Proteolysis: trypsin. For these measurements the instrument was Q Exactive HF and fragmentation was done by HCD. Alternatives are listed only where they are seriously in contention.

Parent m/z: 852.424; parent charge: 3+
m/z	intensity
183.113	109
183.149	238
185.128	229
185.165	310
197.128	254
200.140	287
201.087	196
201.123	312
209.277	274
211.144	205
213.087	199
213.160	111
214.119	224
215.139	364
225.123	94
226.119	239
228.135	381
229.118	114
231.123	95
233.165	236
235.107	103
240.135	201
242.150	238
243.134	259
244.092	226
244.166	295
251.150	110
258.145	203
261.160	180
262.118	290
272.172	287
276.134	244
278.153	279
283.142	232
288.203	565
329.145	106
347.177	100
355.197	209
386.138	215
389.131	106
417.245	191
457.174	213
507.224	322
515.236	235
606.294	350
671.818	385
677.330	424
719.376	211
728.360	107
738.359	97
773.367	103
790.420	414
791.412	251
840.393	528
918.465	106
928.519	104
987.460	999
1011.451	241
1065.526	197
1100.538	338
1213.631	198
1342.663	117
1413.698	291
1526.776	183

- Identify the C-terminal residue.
  Arginine, i.e. R.

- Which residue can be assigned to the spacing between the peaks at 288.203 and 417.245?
  With a residue mass of 129.043, glutamate (E) matches the gap of 129.042.

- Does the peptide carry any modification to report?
  Negative.

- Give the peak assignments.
  288.203 → y(2)
417.245 → y(3)
677.330 → y(5)
840.393 → y(6)
987.460 → y(7)
1100.538 → y(8)
1213.631 → y(9)
1342.663 → y(10)
1413.698 → y(11)
389.131 → b(4)
515.236 → b(9)^2+
671.818 → b(12)^2+
728.360 → b(13)^2+
1011.451 → b(9)-18

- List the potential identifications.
  SADDFIDKHIAELIFYMEELR
Confidence in the match: near certain

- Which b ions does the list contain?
  b4, b9, b12 and b13.

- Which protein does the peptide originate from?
  Nck-associated protein 1 (NCKAP1, A0ABI7Z1X5), residues 402 to 422.

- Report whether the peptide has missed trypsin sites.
  missed=1; after K8.